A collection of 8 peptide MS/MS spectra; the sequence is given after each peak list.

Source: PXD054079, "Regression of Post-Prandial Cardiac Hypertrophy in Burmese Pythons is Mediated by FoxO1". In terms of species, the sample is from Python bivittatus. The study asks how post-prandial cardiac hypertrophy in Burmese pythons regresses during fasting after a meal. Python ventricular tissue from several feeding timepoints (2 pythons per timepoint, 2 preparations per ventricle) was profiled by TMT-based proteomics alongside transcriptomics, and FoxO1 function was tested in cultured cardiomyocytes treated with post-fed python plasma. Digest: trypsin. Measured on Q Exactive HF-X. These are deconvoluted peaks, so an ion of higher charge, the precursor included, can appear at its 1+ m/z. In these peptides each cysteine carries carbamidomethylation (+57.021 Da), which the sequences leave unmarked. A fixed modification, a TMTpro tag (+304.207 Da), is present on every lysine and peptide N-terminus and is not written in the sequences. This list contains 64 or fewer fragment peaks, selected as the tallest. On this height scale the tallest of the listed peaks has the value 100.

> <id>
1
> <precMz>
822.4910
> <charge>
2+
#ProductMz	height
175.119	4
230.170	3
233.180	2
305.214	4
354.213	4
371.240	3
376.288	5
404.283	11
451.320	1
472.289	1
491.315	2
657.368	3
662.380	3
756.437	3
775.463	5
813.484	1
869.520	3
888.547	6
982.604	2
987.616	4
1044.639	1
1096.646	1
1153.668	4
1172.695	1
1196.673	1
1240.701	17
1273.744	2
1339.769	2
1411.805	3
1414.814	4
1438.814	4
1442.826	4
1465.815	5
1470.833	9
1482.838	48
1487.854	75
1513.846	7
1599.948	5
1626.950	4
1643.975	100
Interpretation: VSGNLLVGQTPVR
Conf.: 99%
Mods: only the fixed ones | Backbone bonds with an ion: 11 of 12 | Residues whose order the peaks leave open: P11-V12
Annotation:
y1	175.119
y3	371.240
y4	472.289
y6	657.368
y7	756.437
y8	869.520
y9	982.604
y10	1096.646
y11	1153.668
y12	1240.701
b1	404.283
b2	491.315
b4	662.380
b5	775.463
b6	888.547
b7	987.616
b8	1044.639
b9	1172.695
b10	1273.744
y3-NH3	354.213
a1	376.288
parent-H2O^2+	813.484
parent	1643.975
tag ion	305.214

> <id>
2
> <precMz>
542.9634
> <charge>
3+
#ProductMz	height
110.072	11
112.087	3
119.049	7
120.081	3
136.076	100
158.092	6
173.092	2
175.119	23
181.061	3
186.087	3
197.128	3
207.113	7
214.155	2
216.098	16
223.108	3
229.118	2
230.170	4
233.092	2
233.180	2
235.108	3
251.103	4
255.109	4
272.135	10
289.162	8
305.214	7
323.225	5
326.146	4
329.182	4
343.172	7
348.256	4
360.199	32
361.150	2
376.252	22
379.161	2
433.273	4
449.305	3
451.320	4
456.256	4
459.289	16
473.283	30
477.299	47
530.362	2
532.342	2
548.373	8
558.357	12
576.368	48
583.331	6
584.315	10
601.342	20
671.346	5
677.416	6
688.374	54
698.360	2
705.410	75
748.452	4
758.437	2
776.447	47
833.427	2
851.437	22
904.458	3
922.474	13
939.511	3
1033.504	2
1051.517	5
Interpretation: ATVEAYSQIANR
Conf.: 99%
Mods: only the fixed ones | Backbone bonds with an ion: 11 of 11 | Residues whose order the peaks leave open: none
Annotation:
y1	175.119
y2	289.162
y3	360.199
y4	473.283
y5	601.342
y6	688.374
y7	851.437
y8	922.474
y9	1051.517
b1	376.252
b2	477.299
b3	576.368
b4	705.410
b5	776.447
b6	939.511
y1-NH3	158.092
y2-NH3	272.135
y3-NH3	343.172
y4-NH3	456.256
y5-NH3	584.315
y6-NH3	671.346
y7-H2O	833.427
y8-H2O	904.458
y9-H2O	1033.504
b2-H2O	459.289
b3-H2O	558.357
b5-H2O	758.437
a1	348.256
a2	449.305
a3	548.373
a4	677.416
a5	748.452
int. AN	186.087
int. AY-CO	207.113
int. SQ	216.098
int. YS-CO	223.108
int. VE	229.118
int. YS-H2O	233.092
int. AY	235.108
int. YS	251.103
int. SQI	329.182
int. YSQ-H2O	361.150
int. YSQ	379.161
imm. R-NH3	112.087
imm. Y	136.076
tag ion	305.214

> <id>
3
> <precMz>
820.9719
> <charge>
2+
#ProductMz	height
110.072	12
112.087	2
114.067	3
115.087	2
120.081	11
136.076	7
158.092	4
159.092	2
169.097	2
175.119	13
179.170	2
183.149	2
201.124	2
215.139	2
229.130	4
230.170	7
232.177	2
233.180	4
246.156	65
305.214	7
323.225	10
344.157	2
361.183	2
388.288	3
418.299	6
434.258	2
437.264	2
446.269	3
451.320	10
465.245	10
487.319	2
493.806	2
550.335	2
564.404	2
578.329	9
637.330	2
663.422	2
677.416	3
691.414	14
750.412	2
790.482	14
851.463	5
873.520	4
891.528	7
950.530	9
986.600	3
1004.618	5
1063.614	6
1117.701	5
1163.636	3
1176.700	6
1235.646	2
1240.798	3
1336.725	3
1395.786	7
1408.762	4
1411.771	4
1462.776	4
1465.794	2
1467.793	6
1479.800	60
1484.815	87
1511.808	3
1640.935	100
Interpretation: CLLVTLLYDAR
Conf.: 99%
Mods: only the fixed ones | Backbone bonds with an ion: 10 of 10 | Residues whose order the peaks leave open: none
Annotation:
y1	175.119
y2	246.156
y3	361.183
y5	637.330
y6	750.412
y7	851.463
y8	950.530
y9	1063.614
y10	1176.700
b1	465.245
b2	578.329
b3	691.414
b4	790.482
b5	891.528
b6	1004.618
b7	1117.701
b9	1395.786
y1-NH3	158.092
y2-NH3	229.130
y3-NH3	344.157
b5-H2O	873.520
b6-H2O	986.600
a2	550.335
a3	663.422
parent	1640.935
imm. R-NH3	112.087
imm. Y	136.076
tag ion	305.214

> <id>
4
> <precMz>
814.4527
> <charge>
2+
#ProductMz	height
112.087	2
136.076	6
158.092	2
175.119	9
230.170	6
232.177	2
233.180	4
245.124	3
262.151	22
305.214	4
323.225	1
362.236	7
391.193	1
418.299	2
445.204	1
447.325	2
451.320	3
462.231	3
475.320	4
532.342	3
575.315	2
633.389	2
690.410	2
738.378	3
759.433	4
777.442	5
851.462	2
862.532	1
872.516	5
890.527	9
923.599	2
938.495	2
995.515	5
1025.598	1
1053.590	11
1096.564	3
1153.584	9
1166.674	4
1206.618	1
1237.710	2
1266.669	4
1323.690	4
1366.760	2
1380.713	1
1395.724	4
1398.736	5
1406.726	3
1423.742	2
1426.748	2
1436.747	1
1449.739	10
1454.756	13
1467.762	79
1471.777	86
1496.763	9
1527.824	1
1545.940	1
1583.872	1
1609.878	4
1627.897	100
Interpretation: GLGTGSLYIAESR
Conf.: 99%
Mods: only the fixed ones | Backbone bonds with an ion: 12 of 12 | Residues whose order the peaks leave open: none
Annotation:
y1	175.119
y2	262.151
y3	391.193
y4	462.231
y5	575.315
y6	738.378
y7	851.462
y8	938.495
y9	995.515
y10	1096.564
y11	1153.584
y12	1266.669
b1	362.236
b2	475.320
b3	532.342
b4	633.389
b5	690.410
b6	777.442
b7	890.527
b8	1053.590
b9	1166.674
b10	1237.710
b11	1366.760
y1-NH3	158.092
y2-NH3	245.124
y4-NH3	445.204
b6-H2O	759.433
b7-H2O	872.516
a2	447.325
a7	862.532
a8	1025.598
parent	1627.897
imm. R-NH3	112.087
imm. Y	136.076
tag ion	305.214

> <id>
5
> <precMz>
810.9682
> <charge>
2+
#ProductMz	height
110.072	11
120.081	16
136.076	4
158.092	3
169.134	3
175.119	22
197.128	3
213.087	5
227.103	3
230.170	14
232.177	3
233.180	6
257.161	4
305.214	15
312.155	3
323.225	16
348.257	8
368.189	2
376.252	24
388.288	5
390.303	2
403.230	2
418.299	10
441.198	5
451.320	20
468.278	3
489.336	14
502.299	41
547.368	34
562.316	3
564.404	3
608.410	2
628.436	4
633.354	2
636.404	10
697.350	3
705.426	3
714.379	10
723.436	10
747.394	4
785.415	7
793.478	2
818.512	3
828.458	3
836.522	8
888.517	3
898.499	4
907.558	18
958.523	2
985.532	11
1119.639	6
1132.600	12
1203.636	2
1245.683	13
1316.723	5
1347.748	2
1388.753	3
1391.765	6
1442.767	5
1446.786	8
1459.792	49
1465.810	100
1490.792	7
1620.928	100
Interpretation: ALFSLAPDVEVR
Conf.: 99%
Mods: only the fixed ones | Backbone bonds with an ion: 10 of 11 | Residues whose order the peaks leave open: P7-D8
Annotation:
y1	175.119
y3	403.230
y4	502.299
y6	714.379
y7	785.415
y8	898.499
y9	985.532
y10	1132.600
y11	1245.683
b1	376.252
b2	489.336
b3	636.404
b4	723.436
b5	836.522
b6	907.558
b8	1119.639
b10	1347.748
y1-NH3	158.092
y2-NH3	257.161
y6-NH3	697.350
b4-H2O	705.426
b5-H2O	818.512
a1	348.257
a3	608.410
parent	1620.928
int. PDV	312.155
int. PDVE	441.198
imm. F	120.081
tag ion	305.214

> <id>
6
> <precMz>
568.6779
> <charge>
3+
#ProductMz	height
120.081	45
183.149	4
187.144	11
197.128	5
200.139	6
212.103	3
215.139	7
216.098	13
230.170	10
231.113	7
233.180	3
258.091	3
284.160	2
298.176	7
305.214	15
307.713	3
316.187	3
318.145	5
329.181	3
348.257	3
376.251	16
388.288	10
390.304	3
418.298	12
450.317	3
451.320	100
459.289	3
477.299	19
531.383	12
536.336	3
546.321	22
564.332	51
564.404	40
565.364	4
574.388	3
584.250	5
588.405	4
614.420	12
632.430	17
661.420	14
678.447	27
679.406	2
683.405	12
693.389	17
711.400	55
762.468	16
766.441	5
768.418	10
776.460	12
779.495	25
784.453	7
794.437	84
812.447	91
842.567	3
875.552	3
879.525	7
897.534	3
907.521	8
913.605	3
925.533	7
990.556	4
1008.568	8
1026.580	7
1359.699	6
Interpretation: ATSFTITNLK
Conf.: 99%
Mods: only the fixed ones | Backbone bonds with an ion: 9 of 9 | Residues whose order the peaks leave open: none
Annotation:
y1	451.320
y2	564.404
y3	678.447
y4	779.495
b1	376.251
b2	477.299
b3	564.332
b4	711.400
b5	812.447
b6	925.533
b7	1026.580
y3-NH3	661.420
y4-NH3	762.468
y5-NH3	875.552
b2-H2O	459.289
b3-H2O	546.321
b4-H2O	693.389
b5-H2O	794.437
b6-H2O	907.521
b7-H2O	1008.568
a1	348.257
a3	536.336
a4	683.405
a5	784.453
a6	897.534
int. TI-CO	187.144
int. TI-H2O	197.128
int. TI	215.139
int. TN	216.098
int. TIT-H2O	298.176
int. TIT	316.187
int. ITN	329.181
imm. F	120.081
tag ion	305.214

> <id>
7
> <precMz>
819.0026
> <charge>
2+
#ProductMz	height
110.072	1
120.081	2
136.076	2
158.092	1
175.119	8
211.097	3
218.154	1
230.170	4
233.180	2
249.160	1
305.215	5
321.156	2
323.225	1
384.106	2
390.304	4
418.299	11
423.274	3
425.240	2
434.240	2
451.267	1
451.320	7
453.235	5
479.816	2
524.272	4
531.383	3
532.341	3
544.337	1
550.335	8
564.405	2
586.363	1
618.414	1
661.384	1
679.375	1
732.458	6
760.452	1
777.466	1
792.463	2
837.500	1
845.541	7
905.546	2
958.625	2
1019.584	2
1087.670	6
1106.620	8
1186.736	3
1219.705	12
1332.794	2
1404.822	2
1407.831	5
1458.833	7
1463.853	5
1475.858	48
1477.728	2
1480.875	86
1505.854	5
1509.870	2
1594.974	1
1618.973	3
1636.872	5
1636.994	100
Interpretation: LLSNILEVLYR
Conf.: 99%
Mods: only the fixed ones | Backbone bonds with an ion: 9 of 10 | Residues whose order the peaks leave open: L9-Y10
Annotation:
y1	175.119
y3	451.267
y4	550.335
y5	679.375
y6	792.463
y7	905.546
y8	1019.584
y9	1106.620
y10	1219.705
b1	418.299
b2	531.383
b3	618.414
b4	732.458
b5	845.541
b6	958.625
b7	1087.670
b8	1186.736
y1-NH3	158.092
y2-NH3	321.156
y3-NH3	434.240
a1	390.304
parent	1636.994
imm. Y	136.076
tag ion	305.215

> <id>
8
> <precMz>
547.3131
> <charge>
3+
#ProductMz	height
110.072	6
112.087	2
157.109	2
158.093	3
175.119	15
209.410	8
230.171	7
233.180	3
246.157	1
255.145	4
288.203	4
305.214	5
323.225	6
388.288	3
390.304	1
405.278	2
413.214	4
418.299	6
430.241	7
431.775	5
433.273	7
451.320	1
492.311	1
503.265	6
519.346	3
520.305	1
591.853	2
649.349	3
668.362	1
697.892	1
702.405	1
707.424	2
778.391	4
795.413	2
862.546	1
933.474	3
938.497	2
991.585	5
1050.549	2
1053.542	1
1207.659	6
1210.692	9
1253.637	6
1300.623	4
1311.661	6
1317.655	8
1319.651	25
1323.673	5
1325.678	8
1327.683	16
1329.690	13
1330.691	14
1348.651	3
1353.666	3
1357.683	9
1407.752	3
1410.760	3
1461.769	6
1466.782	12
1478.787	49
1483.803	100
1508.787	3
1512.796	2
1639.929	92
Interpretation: QSEEKPSAR
Conf.: 90%
Mods: only the fixed ones | Backbone bonds with an ion: 7 of 8 | Residues whose order the peaks leave open: P6-S7
Annotation:
y1	175.119
y2	246.157
y4	430.241
y5	862.546
y5^2+	431.775
y6	991.585
y8	1207.659
b1	433.273
b2	520.305
b3	649.349
b4	778.391
b5	1210.692
b7^2+	697.892
y1-H2O	157.109
y1-NH3	158.093
y4-NH3	413.214
a1	405.278
a2	492.311
parent	1639.929
imm. R-NH3	112.087
tag ion	305.214